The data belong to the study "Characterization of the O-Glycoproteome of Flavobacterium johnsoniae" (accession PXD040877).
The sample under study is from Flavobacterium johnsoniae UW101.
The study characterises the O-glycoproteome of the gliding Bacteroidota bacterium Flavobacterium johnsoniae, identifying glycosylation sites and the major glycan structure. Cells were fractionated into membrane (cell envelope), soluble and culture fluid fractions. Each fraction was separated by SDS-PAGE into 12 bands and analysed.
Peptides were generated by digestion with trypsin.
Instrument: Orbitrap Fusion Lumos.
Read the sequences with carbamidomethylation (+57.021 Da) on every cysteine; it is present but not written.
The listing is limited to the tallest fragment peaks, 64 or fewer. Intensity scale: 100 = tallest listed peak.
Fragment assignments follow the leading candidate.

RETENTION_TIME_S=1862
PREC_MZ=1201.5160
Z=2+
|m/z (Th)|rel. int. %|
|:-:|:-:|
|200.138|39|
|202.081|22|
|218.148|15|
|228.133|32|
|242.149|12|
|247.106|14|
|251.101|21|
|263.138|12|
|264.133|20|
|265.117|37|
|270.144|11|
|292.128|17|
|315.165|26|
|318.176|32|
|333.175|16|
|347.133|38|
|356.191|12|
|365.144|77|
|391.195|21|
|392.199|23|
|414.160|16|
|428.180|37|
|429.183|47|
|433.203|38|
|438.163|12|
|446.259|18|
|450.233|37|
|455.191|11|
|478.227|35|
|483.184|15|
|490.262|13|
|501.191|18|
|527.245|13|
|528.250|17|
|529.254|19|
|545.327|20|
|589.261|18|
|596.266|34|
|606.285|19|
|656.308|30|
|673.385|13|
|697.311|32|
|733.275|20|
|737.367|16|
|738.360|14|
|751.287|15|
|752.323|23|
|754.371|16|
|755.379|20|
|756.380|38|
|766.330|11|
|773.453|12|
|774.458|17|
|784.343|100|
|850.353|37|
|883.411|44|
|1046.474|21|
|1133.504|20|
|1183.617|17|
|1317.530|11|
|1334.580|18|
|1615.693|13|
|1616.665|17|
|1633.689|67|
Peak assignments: {"318.176": "y3+ +GNK", "433.203": "y4+ +D", "596.266": "y5+ +Y", "697.311": "y6+ +T", "784.343": "y7+ +S", "883.411": "y8+ +V", "1046.474": "y9+ +Y", "1133.504": "y10+ +S", "1334.580": "y12+ +NS", "1633.689": "y15+ +PSD", "251.101": "b2+ +YS", "365.144": "b3+ +N", "478.227": "b4+ +I", "606.285": "b5+ +Q", "766.330": "y7-H2O+", "1615.693": "y15-H2O+", "1616.665": "y15-NH3+", "347.133": "b3-H2O+", "589.261": "b5-NH3+", "752.323": "b6-NH3+", "450.233": "a4+", "200.138": "NI-CO internal", "202.081": "SN internal", "228.133": "NI internal", "242.149": "IQ internal", "247.106": "TY-H2O internal", "263.138": "YV internal", "264.133": "QY-CO internal", "265.117": "TY internal", "292.128": "QY internal", "315.165": "SNI internal", "356.191": "NIQ internal", "414.160": "PSDN internal", "501.191": "PSDNS internal"}
Peptide matches:
1. YSNIQYPSDNSSYVSTYDGNK (99%)
Modifications: none
Calculated mass: 2401.0346 Da
Precursor error: -7.1 ppm
Backbone bonds with an ion: 14 of 20
Protein's organism: Flavobacterium johnsoniae
Precursor neutral mass: 2401.017 Da
Stretches of unproven order: Y1-S2, P7-D9, N10-S11, G19-K21